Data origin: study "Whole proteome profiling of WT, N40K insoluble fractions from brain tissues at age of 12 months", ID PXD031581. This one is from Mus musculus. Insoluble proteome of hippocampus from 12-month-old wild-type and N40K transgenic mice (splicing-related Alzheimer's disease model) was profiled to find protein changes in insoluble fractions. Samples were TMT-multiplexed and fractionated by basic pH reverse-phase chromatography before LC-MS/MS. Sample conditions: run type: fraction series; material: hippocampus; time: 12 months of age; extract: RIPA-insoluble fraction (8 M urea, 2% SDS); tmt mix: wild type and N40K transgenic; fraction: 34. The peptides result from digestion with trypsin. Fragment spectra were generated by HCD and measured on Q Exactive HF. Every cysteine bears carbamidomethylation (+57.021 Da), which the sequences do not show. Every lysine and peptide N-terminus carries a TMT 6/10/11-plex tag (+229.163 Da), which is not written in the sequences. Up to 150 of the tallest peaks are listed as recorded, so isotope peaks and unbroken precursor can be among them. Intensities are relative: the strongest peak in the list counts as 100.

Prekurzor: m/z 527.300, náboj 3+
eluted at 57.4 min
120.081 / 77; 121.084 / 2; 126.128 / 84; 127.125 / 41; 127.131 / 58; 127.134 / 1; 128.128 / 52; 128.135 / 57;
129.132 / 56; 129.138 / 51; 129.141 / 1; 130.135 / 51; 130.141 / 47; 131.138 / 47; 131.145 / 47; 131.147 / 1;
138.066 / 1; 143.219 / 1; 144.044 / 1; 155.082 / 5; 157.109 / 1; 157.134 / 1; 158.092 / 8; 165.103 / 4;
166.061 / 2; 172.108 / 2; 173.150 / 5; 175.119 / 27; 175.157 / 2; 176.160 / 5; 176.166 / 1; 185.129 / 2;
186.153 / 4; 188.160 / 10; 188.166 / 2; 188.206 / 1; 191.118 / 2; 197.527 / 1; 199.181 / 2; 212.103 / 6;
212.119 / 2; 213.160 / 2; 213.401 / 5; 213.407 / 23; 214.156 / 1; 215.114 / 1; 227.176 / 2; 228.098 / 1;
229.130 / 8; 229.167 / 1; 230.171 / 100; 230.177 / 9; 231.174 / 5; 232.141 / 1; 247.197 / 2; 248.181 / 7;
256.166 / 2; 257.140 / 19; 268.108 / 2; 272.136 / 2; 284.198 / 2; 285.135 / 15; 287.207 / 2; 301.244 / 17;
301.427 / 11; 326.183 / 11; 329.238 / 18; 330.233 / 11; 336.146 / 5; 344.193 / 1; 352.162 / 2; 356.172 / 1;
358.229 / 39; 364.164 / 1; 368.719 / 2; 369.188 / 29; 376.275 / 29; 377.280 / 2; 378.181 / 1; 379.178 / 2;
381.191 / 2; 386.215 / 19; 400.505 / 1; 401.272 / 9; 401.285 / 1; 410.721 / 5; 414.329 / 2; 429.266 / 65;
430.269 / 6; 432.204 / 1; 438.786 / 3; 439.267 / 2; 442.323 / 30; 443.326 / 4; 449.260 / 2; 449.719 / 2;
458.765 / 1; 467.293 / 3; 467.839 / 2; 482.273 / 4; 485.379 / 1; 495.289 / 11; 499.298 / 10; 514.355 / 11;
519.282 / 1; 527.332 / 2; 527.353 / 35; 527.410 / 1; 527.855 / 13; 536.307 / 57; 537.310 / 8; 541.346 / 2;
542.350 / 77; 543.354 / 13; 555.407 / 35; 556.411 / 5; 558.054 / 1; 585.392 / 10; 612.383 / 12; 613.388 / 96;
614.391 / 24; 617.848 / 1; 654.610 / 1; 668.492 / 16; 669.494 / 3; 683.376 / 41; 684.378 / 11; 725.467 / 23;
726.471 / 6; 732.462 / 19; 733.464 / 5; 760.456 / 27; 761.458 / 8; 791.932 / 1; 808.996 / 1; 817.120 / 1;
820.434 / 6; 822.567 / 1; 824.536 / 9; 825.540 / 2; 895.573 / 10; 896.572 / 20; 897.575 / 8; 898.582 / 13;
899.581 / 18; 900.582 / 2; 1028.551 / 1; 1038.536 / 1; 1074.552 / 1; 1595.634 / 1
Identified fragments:
- y1 +K, 376.275
- y2 +C, 536.307
- y3 +F, 683.376
- y4 +H, 820.434
- y4 2+, 410.721
- y6 +AF, 1038.536
- b1 +Q, 358.229
- b2 +A, 429.266
- b3 +L, 542.350
- b4 +A, 613.388
- b5 +F, 760.456
- b6 2+ +H, 449.260
- y2-NH3, 519.282
- a1, 330.233
- a2, 401.272
- a3, 514.355
- a4, 585.392
- a5, 732.462
- internal AL-CO, 157.134
- internal AL, 185.129
- internal ALA, 256.166
- internal FH-CO, 257.140
- internal FH, 285.135
- internal AFH, 356.172
- internal FHF, 432.204
- immonium F, 120.081
- intact tag, 230.171
- reporter ion, 126.128
- reporter ion, 127.125
- reporter ion, 127.131
- reporter ion, 127.134
- reporter ion, 128.128
- reporter ion, 128.135
- reporter ion, 129.132
- reporter ion, 129.138
- reporter ion, 129.141
- reporter ion, 130.135
- reporter ion, 130.141
- reporter ion, 131.138
- reporter ion, 131.145
- reporter ion, 131.147
- immonium F isotope, 121.084
- intact tag isotope, 231.174
- y1 isotope, 377.280
- b2 isotope, 430.269
- y2 isotope, 537.310
- b3 isotope, 543.354
- b4 isotope, 614.391
- y3 isotope, 684.378
- a5 isotope, 733.464
- b5 isotope, 761.458
Interpretation: QALAFHFCK (confidence 99%)
Modifications: only the fixed ones
Theoretical neutral mass: 1578.8746 Da
Cleavages seen: 8 of 8
Protein: Ankyrin repeat domain 50 (Ankrd50, F7BE84)
Protein's organism: Mus musculus
Measured neutral mass: 1578.878 Da